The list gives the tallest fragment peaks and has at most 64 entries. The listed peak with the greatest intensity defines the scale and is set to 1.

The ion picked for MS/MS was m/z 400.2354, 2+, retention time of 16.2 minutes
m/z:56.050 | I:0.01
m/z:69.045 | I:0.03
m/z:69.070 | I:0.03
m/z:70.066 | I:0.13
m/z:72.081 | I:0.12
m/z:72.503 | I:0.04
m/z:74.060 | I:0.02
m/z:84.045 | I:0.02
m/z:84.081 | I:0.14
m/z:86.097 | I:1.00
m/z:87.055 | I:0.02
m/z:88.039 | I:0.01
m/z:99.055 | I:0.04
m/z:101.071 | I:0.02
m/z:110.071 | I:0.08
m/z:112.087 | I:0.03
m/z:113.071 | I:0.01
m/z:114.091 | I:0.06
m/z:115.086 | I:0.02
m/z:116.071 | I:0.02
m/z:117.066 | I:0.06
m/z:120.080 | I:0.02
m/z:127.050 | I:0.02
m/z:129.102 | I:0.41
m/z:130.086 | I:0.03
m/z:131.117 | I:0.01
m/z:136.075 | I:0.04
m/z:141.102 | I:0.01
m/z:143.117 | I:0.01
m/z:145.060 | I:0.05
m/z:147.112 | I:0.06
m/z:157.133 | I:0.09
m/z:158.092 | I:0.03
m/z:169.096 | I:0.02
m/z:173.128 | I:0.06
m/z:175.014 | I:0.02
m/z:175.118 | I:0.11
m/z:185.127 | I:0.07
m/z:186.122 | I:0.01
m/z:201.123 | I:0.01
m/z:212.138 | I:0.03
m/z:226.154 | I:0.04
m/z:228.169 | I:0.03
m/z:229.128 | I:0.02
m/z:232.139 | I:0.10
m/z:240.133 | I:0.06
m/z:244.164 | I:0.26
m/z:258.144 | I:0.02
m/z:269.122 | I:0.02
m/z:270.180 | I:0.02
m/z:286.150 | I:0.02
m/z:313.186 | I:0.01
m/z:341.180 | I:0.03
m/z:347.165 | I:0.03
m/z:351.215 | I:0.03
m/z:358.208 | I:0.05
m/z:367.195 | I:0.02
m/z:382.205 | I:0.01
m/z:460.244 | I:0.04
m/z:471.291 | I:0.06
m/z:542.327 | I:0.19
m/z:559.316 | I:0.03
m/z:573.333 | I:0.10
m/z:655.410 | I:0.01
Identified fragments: y1 +K = 147.112 | y2 +P = 244.164 | y3 +N = 358.208 | y4 +L = 471.291 | y5 +A = 542.327 | y6 +I = 655.410 | b2 +GS = 145.060 | b3 +I = 258.144 | y1-H2O = 129.102 | y1-NH3 = 130.086 | y2-H2O = 226.154 | y3-NH3 = 341.180 | b2-H2O = 127.050 | b3-H2O = 240.133 | a2 = 117.066 | int IA-CO = 157.133 | int SI-CO = 173.128 | int IA = 185.127 | int SI = 201.123 | Imm-P = 70.066 | Imm-K-NH3 = 84.081 | Imm-L/I = 86.097 | Imm-N = 87.055
Proposed sequence: GSIALNPK, 99%
Modifications: none
Elemental formula: C35H62N10O11
Calculated monoisotopic mass: 798.4600 Da
Matched intensity: 68%
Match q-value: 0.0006
Source protein: Sulfatase-modifying factor enzyme-like domain-containing protein (NITMOv2_0132, A0A0K2G7I8)
Protein positions: 197-204
Residues the ladder does not order: G1-S2

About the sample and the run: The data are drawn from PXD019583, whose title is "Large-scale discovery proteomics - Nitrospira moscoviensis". The biological material was derived from Nitrospira moscoviensis. Recorded for this sample: run type: fraction series; strain: M-1; genome: NZ_CP011801.1; material: cells; medium: NOB mineral salts medium with nitrite; setting: membrane bioreactor, steady state; extract: soluble protein fraction, high pH reversed-phase fractionated; fraction: high pH fraction 3. enzyme=trypsin. Mass spectrometer: Q Exactive.